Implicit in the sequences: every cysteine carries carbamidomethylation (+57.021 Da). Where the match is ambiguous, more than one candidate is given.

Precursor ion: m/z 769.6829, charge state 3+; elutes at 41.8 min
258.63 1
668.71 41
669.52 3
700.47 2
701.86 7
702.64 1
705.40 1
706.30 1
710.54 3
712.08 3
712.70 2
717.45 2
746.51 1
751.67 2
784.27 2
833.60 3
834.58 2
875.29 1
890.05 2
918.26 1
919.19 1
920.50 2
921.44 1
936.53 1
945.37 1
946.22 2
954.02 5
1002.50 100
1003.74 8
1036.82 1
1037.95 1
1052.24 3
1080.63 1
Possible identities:
* GFVPASM(ox)VEDHFVEDFSSYK: good, 90%
Modified residues: oxidation on M7
Chemical formula: C105H147N23O34S
Matched intensity: 75%
Backbone bonds with an ion: 3 of 19
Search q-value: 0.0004
Protein: SSU ribosomal protein S1P (C8U37_10772, A0A2T5ILJ9)
Protein positions: 148-167
Taxon: Trichococcus patagoniensis
Measured neutral mass: 2306.027 Da
Order not fixed by the main ion series: G1-F2, A5-K20
Peak assignments:
258.63 1 ?
668.71 41 y17+++
669.52 3 ?
700.47 2 ?
701.86 7 y18+++
702.64 1 ?
705.40 1 ?
706.30 1 ?
710.54 3 ?
712.08 3 ?
712.70 2 ?
717.45 2 ?
746.51 1 ?
751.67 2 ?
784.27 2 ?
833.60 3 ?
834.58 2 ?
875.29 1 ?
890.05 2 ?
918.26 1 ?
919.19 1 ?
920.50 2 ?
921.44 1 ?
936.53 1 ?
945.37 1 ?
946.22 2 ?
954.02 5 y16++
1002.50 100 y17++
1003.74 8 ?
1036.82 1 ?
1037.95 1 ?
1052.24 3 y18++
1080.63 1 ?

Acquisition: Sample source (organism): Trichococcus patagoniensis. Recorded for this sample: strain: DSM 18806T; material: cells; treatment: growth at 30 °C; extract: French press lysate, in-gel tryptic digest; fraction: gel slice b. enzyme=trypsin. Instrument and fragmentation method: LTQ Orbitrap, CID. The fragment scans are low resolution (about ±0.5 m/z).